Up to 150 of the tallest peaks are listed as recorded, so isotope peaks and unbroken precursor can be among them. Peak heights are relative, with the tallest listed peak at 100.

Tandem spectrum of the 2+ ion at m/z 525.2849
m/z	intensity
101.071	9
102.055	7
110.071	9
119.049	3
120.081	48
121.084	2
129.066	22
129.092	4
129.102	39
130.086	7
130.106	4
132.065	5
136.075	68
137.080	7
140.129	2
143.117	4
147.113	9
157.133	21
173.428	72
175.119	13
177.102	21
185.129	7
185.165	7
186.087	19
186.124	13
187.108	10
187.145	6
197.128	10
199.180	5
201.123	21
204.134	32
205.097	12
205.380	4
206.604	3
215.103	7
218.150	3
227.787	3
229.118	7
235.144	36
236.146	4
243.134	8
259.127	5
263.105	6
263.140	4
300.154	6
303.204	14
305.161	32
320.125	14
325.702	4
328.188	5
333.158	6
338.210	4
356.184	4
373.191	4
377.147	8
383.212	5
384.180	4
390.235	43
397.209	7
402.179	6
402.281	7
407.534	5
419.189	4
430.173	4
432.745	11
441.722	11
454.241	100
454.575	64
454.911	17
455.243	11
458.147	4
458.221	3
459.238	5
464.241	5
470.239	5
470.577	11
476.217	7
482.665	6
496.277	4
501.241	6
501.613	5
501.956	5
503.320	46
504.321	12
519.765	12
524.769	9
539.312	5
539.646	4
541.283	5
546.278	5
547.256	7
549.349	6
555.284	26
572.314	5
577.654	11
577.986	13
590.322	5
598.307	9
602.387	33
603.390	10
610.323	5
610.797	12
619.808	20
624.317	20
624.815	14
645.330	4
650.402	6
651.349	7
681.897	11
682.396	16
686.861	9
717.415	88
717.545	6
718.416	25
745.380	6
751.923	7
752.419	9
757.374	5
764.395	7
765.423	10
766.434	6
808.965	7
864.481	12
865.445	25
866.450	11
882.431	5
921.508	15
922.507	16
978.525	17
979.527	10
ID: AGGFDVISVGK
Confidence: 99%
Mods: none; Elemental formula: C47H76N12O15; Calculated monoisotopic mass: 1048.5553 Da; Explained intensity: 38%; Backbone bonds with an ion: 10 of 10; Taxon: [Clostridium] asparagiforme
Ions assigned: 101.071: a2; 120.081: imm F; 121.084: imm F iso1; 129.066: b2; 129.102: y1-H2O; 130.086: y1-NH3; 130.106: y1-H2O iso1; 147.113: y1; 186.087: b3; 186.124: y2-H2O; 187.108: y2-NH3; 204.134: y2; 303.204: y3; 305.161: a4; 320.125: internal-GFD; 328.188: internal-DVI; 333.158: b4; 377.147: internal-GGFD; 390.235: y4; 419.189: internal-GFDV; 430.173: b5-H2O; 432.745: y8++; 503.320: y5; 504.321: y5 iso1; 547.256: b6; 602.387: y6; 603.390: y6 iso1; 717.415: y7; 718.416: y7 iso1; 864.481: y8; 921.508: y9; 922.507: y9 iso1; 978.525: y10; 979.527: y10 iso1

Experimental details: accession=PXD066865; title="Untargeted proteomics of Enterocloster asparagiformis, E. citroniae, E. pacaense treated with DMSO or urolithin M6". Sample details: material: cell lysate; treatment: vehicle (DMSO); time: 4 h. Protein cleavage by trypsin. Mass spectrometer: Orbitrap Fusion.